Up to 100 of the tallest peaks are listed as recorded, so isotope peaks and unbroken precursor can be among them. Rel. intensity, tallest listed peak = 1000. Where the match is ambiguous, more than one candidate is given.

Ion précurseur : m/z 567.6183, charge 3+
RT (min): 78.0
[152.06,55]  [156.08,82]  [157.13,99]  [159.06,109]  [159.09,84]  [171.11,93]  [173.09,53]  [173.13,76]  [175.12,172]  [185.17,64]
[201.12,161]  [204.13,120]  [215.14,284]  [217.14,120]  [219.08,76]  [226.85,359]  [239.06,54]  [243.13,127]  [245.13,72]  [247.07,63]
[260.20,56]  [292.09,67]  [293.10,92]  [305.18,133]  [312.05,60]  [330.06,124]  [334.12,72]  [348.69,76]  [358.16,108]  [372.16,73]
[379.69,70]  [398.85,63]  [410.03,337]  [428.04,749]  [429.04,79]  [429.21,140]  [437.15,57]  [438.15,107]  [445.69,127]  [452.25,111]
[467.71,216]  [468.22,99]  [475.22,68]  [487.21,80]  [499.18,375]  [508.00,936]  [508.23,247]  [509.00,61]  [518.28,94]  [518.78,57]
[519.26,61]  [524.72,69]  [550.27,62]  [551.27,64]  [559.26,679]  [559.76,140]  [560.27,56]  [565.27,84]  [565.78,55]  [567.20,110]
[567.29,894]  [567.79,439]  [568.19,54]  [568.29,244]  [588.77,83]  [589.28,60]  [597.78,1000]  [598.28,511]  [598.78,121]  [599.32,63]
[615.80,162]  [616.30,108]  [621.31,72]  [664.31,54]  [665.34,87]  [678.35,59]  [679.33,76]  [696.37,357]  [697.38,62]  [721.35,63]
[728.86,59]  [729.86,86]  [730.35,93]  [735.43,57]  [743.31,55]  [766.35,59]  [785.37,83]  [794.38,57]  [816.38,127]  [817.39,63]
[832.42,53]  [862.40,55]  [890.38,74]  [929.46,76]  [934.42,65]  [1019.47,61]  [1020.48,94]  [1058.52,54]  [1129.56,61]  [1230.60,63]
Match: LEEVTAELHQMC(+57.02)LK
Confidence in the match: strong, 90%
Modified residues: carbamidomethylation on C12; Theoretical neutral mass: 1699.8273 Da; Intensity explained: 13%; Backbone bonds with an ion: 11 of 13; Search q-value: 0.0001; Protein: Putative acid--amine ligase YgiC (ygiC, P0ADT7); Taxon: Escherichia coli; Residues the ladder does not order: M11-C12, L13-K14
Ions assigned: 215.14 [a2+] | 243.13 [b2+] | 260.20 [y2+] | 551.27 [y4+] | 565.27 [y9++] | 565.78 [y9++ iso1] | 615.80 [y10++] | 616.30 [y10++ iso1] | 665.34 [y11++] | 679.33 [y5+] | 721.35 [y12-NH3++] | 729.86 [y12++] | 730.35 [y12++ iso1] | 785.37 [y13-H2O++] | 794.38 [y13++] | 816.38 [y6+] | 817.39 [y6+ iso1] | 929.46 [y7+] | 1058.52 [y8+] | 1129.56 [y9+] | 1230.60 [y10+]

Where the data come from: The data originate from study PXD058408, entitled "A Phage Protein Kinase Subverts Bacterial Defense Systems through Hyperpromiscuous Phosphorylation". Organism(s): Escherichia coli. Recorded for this sample: material: cells. Cleavage enzyme: trypsin. These are HCD spectra.